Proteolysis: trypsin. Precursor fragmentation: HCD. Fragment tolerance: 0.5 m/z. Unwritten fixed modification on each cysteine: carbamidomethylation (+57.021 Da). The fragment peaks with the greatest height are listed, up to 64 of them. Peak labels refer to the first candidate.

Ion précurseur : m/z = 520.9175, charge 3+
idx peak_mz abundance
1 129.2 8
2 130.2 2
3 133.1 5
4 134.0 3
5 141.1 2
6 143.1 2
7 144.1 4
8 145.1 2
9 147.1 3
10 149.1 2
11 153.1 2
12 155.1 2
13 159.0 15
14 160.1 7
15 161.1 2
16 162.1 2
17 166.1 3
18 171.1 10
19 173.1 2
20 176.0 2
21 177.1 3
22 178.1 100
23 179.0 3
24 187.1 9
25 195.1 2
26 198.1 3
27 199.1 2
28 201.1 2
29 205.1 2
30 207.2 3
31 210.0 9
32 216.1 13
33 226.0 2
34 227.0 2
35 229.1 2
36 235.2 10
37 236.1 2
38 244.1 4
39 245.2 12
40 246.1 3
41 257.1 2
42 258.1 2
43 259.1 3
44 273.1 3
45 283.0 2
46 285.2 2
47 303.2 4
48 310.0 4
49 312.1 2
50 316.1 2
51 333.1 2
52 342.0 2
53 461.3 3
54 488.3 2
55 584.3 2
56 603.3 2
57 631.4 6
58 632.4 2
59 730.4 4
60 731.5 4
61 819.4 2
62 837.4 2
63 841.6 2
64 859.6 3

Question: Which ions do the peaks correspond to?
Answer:
- 147.1: y1
- 159.0: a2
- 178.1: b4-H2O²⁺
- 187.1: b2
- 216.1: a3
- 244.1: b3
- 259.1: y2-NH3
- 333.1: y3
- 461.3: y4
- 631.4: y6
- 632.4: y6 iso1
- 730.4: y7
- 859.6: y8

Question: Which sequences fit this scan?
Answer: DAGEEAEEVGLKGEK
Match probability: 0.99
Not ruled out: n/a

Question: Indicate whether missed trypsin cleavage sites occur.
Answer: Yes, 1: after K12.

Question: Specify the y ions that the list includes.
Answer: y1, y3, y4, y6, y7 and y8.

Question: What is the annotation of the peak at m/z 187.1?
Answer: m/z: 187.1 | Ion: b2 | Description: the first 2 residues (DA), charge 1+